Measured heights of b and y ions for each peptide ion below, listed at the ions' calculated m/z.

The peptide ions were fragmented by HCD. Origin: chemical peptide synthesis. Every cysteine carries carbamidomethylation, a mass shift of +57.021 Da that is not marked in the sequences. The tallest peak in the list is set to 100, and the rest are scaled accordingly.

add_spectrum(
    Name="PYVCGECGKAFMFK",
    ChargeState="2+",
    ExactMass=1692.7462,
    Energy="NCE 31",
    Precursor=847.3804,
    peaks=[(147.113, 20, "y1"), (261.123, 100, "b2"), (294.181, 28, "y2"), (360.192, 30, "b3"), (425.222, 16, "y3"), (520.222, 14, "b4"), (572.290, 8, "y4"), (587.773, 4, "y10²⁺"), (643.327, 13, "y5"), (667.788, 18, "y11²⁺"), (706.286, 8, "b6"), (717.322, 25, "y12²⁺"), (771.422, 3, "y6"), (798.854, 8, "y13²⁺"), (828.444, 10, "y7"), (866.317, 6, "b7"), (923.339, 2, "b8"), (988.474, 16, "y8"), (1051.434, 4, "b9"), (1117.517, 7, "y9"), (1122.471, 4, "b10"), (1174.538, 26, "y10"), (1269.539, 6, "b11"), (1334.569, 45, "y11"), (1400.580, 6, "b12"), (1433.637, 20, "y12"), (1596.701, 3, "y13")]
)

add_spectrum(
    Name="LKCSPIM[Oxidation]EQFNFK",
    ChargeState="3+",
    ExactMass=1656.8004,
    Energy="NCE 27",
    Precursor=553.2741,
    peaks=[(147.113, 12, "y1"), (242.186, 19, "b2"), (278.150, 1, "y4²⁺"), (293.655, 37, "b5²⁺"), (294.181, 15, "y2"), (342.179, 2, "y5²⁺"), (350.197, 18, "b6²⁺"), (402.217, 9, "b3"), (406.701, 2, "y6²⁺"), (408.224, 20, "y3"), (423.714, 25, "b7²⁺"), (480.218, 39, "y7²⁺"), (488.236, 10, "b8²⁺"), (489.249, 27, "b4"), (536.760, 4, "y8²⁺"), (552.265, 7, "b9²⁺"), (555.293, 61, "y4"), (585.287, 48, "y9²⁺"), (586.302, 39, "b5"), (625.799, 2, "b10²⁺"), (628.803, 9, "y10²⁺"), (682.820, 2, "b11²⁺"), (683.351, 40, "y5"), (699.386, 42, "b6"), (708.818, 16, "y11²⁺"), (756.355, 2, "b12²⁺"), (772.865, 41, "y12²⁺"), (812.394, 100, "y6"), (846.421, 7, "b7"), (959.429, 85, "y7"), (975.464, 4, "b8"), (1072.513, 3, "y8"), (1103.522, 2, "b9"), (1169.566, 6, "y9"), (1256.598, 1, "y10")]
)

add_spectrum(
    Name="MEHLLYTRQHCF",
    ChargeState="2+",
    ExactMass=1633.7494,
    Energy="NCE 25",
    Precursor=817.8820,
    peaks=[(326.117, 21, "y2"), (398.149, 56, "b3"), (463.176, 9, "y3"), (511.233, 41, "b4"), (591.234, 6, "y4"), (624.317, 54, "b5"), (655.327, 31, "b10²⁺"), (687.840, 100, "y10²⁺"), (735.342, 80, "b11²⁺"), (747.336, 9, "y5"), (752.362, 8, "y11²⁺"), (787.381, 19, "b6"), (848.383, 29, "y6"), (1011.447, 62, "y7"), (1044.530, 6, "b8"), (1124.531, 50, "y8"), (1172.588, 10, "b9"), (1237.615, 33, "y9"), (1309.647, 20, "b10")]
)

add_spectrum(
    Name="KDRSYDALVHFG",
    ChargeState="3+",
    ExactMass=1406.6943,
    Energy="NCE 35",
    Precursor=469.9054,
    peaks=[(223.108, 100, "y2"), (244.129, 27, "b2"), (244.135, 27, "b4²⁺"), (286.663, 5, "y5²⁺"), (360.167, 88, "y3"), (383.180, 14, "b6²⁺"), (418.698, 17, "b7²⁺"), (459.235, 30, "y4"), (475.241, 57, "b8²⁺"), (487.262, 6, "b4"), (524.775, 32, "b9²⁺"), (572.319, 16, "y5"), (593.304, 14, "b10²⁺"), (640.307, 33, "y11²⁺"), (643.356, 15, "y6"), (650.326, 7, "b5"), (765.353, 19, "b6"), (836.390, 14, "b7"), (921.446, 14, "y8"), (949.474, 31, "b8"), (1048.542, 25, "b9")]
)

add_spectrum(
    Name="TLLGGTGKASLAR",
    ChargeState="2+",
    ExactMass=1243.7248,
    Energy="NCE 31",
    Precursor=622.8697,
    peaks=[(175.119, 6, "y1"), (215.139, 51, "b2"), (246.156, 2, "y2"), (323.206, 1, "y6²⁺"), (328.223, 5, "b3"), (351.716, 1, "y7²⁺"), (359.240, 1, "y3"), (385.245, 2, "b4"), (402.240, 3, "y8²⁺"), (430.751, 6, "y9²⁺"), (442.266, 1, "b5"), (446.272, 4, "y4"), (459.262, 33, "y10²⁺"), (515.804, 100, "y11²⁺"), (517.309, 11, "y5"), (543.314, 1, "b6"), (572.346, 12, "y12²⁺"), (600.335, 1, "b7"), (645.404, 3, "y6"), (702.426, 14, "y7"), (728.430, 1, "b8"), (799.467, 1, "b9"), (803.473, 6, "y8"), (860.495, 11, "y9"), (886.499, 1, "b10"), (917.516, 46, "y10"), (1030.600, 28, "y11"), (1070.620, 1, "b12"), (1143.684, 1, "y12")]
)

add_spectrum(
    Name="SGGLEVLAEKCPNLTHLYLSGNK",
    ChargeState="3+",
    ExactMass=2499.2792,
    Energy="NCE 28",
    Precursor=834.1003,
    peaks=[(147.113, 21, "y1"), (202.082, 20, "b3"), (315.166, 30, "b4"), (405.209, 19, "y4"), (444.209, 50, "b5"), (466.253, 17, "y8²⁺"), (518.293, 15, "y5"), (543.277, 41, "b6"), (656.361, 21, "b7"), (678.867, 19, "y12²⁺"), (681.357, 22, "y6"), (727.398, 13, "b8"), (758.882, 21, "y13²⁺"), (794.441, 20, "y7"), (822.930, 30, "y14²⁺"), (856.441, 11, "b9"), (887.451, 29, "y15²⁺"), (922.970, 77, "y16²⁺"), (931.500, 23, "y8"), (979.512, 100, "y17²⁺"), (992.004, 12, "b18²⁺"), (1029.046, 60, "y18²⁺"), (1032.547, 17, "y9"), (1093.567, 34, "y19²⁺"), (1178.620, 10, "y21²⁺"), (1356.727, 23, "y12"), (1516.758, 11, "y13")]
)

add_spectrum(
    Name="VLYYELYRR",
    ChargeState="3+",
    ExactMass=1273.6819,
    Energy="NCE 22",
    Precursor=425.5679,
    peaks=[(175.119, 1, "y1"), (213.160, 7, "b2"), (304.187, 1, "y4²⁺"), (368.709, 1, "y5²⁺"), (376.223, 1, "b3"), (450.240, 7, "y6²⁺"), (494.283, 1, "y3"), (531.772, 100, "y7²⁺"), (588.314, 33, "y8²⁺"), (607.367, 1, "y4"), (736.410, 1, "y5"), (899.473, 1, "y6")]
)

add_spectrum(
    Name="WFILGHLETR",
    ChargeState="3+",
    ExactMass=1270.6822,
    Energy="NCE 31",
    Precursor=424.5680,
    peaks=[(175.119, 16, "y1"), (276.167, 41, "y2"), (328.180, 52, "y5²⁺"), (334.155, 10, "b2"), (356.690, 56, "y6²⁺"), (405.209, 35, "y3"), (413.233, 72, "y7²⁺"), (469.775, 30, "y8²⁺"), (518.293, 68, "y4"), (543.309, 22, "y9²⁺"), (655.352, 20, "y5"), (712.374, 100, "y6"), (825.458, 81, "y7"), (938.542, 3, "y8")]
)

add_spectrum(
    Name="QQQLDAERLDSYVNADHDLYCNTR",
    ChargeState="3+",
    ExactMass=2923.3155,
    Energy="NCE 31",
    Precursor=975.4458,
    peaks=[(175.119, 26, "y1"), (257.124, 43, "b2"), (385.183, 20, "b3"), (390.210, 13, "y3"), (539.740, 72, "y8²⁺"), (550.240, 25, "y4"), (597.254, 32, "y9²⁺"), (632.772, 19, "y10²⁺"), (689.794, 35, "y11²⁺"), (713.304, 48, "y5"), (739.328, 23, "y12²⁺"), (826.388, 91, "y6"), (864.376, 28, "y14²⁺"), (941.415, 100, "y7"), (1049.975, 17, "b18²⁺"), (1056.482, 12, "y17²⁺"), (1078.474, 77, "y8"), (1156.522, 43, "y19²⁺"), (1193.500, 50, "y9"), (1197.586, 23, "b10"), (1214.035, 29, "y20²⁺"), (1264.537, 19, "y10"), (1270.577, 26, "y21²⁺"), (1334.606, 31, "y22²⁺"), (1378.580, 44, "y11")]
)

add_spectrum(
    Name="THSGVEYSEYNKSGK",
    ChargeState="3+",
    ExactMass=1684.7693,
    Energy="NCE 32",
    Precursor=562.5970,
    peaks=[(147.113, 13, "y1"), (204.134, 11, "y2"), (239.114, 100, "b2"), (267.156, 2, "y5²⁺"), (291.166, 28, "y3"), (306.143, 2, "b6²⁺"), (326.146, 12, "b3"), (348.687, 18, "y6²⁺"), (383.167, 7, "b4"), (387.674, 3, "b7²⁺"), (413.209, 6, "y7²⁺"), (419.261, 16, "y4"), (431.190, 4, "b8²⁺"), (456.725, 25, "y8²⁺"), (482.236, 36, "b5"), (495.712, 2, "b9²⁺"), (533.304, 38, "y5"), (538.256, 23, "y9²⁺"), (602.778, 12, "y10²⁺"), (611.278, 94, "b6"), (652.312, 7, "y11²⁺"), (680.823, 19, "y12²⁺"), (696.367, 71, "y6"), (724.339, 69, "y13²⁺"), (770.339, 3, "b14²⁺"), (774.342, 27, "b7"), (792.868, 3, "y14²⁺"), (825.410, 42, "y7"), (861.374, 11, "b8"), (912.442, 61, "y8"), (990.416, 12, "b9"), (1075.505, 25, "y9"), (1153.480, 3, "b10"), (1204.548, 10, "y10")]
)

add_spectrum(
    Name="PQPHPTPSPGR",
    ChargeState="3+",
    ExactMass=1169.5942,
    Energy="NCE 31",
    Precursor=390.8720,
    peaks=[(165.100, 4, "y3²⁺"), (175.119, 10, "y1"), (226.119, 31, "b2"), (230.619, 5, "b4²⁺"), (257.143, 20, "y5²⁺"), (279.145, 4, "b5²⁺"), (323.171, 3, "b3"), (329.193, 20, "y3"), (329.669, 9, "b6²⁺"), (356.193, 6, "y7²⁺"), (416.225, 16, "y4"), (424.722, 8, "y8²⁺"), (460.230, 29, "b4"), (513.278, 100, "y5"), (614.326, 5, "y6"), (658.331, 4, "b6"), (711.378, 35, "y7")]
)

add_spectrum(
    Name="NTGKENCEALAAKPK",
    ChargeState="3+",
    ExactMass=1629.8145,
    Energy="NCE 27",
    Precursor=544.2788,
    peaks=[(147.113, 12, "y1"), (216.098, 44, "b2"), (244.166, 36, "y2"), (314.213, 16, "y6²⁺"), (349.732, 11, "y7²⁺"), (372.261, 11, "y3"), (443.298, 40, "y4"), (467.190, 42, "b8²⁺"), (502.709, 46, "b9²⁺"), (514.335, 100, "y5"), (559.251, 30, "b10²⁺"), (615.811, 12, "y11²⁺"), (627.419, 77, "y6"), (679.858, 19, "y12²⁺"), (694.335, 16, "b13²⁺"), (698.456, 39, "y7"), (708.369, 98, "y13²⁺"), (758.893, 24, "y14²⁺"), (933.373, 16, "b8"), (1004.410, 22, "b9")]
)

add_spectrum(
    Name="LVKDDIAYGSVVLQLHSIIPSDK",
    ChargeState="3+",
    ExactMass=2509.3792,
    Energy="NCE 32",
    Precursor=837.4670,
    peaks=[(147.113, 19, "y1"), (213.160, 11, "b2"), (262.140, 7, "y2"), (349.172, 8, "y3"), (446.225, 100, "y4"), (448.745, 8, "y8²⁺"), (456.282, 9, "b4"), (559.309, 15, "y5"), (571.309, 13, "b5"), (625.859, 5, "y11²⁺"), (672.393, 6, "y6"), (675.393, 5, "y12²⁺"), (684.393, 9, "b6"), (724.927, 3, "y13²⁺"), (755.430, 6, "b7"), (759.425, 16, "y7"), (796.954, 9, "y15²⁺"), (876.488, 6, "b16²⁺"), (878.486, 12, "y16²⁺"), (896.484, 22, "y8"), (914.004, 11, "y17²⁺"), (918.493, 6, "b8"), (920.004, 3, "b17²⁺"), (975.515, 3, "b9"), (1009.568, 12, "y9"), (1062.547, 5, "b10"), (1085.573, 6, "y20²⁺"), (1137.626, 12, "y10"), (1149.621, 6, "y21²⁺"), (1161.615, 8, "b11"), (1250.710, 16, "y11"), (1349.779, 8, "y12"), (1535.879, 3, "y14"), (1592.901, 4, "y15")]
)

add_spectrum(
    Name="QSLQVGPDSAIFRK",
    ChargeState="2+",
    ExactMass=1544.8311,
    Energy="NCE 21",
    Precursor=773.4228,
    peaks=[(329.182, 8, "b3"), (450.282, 5, "y3"), (457.241, 19, "b4"), (556.309, 31, "b5"), (563.366, 4, "y4"), (665.878, 26, "y12²⁺"), (700.370, 23, "b13²⁺"), (709.394, 20, "y13²⁺"), (721.436, 44, "y6"), (825.410, 26, "b8"), (933.515, 28, "y8"), (990.537, 100, "y9"), (1089.605, 28, "y10"), (1217.664, 17, "y11")]
)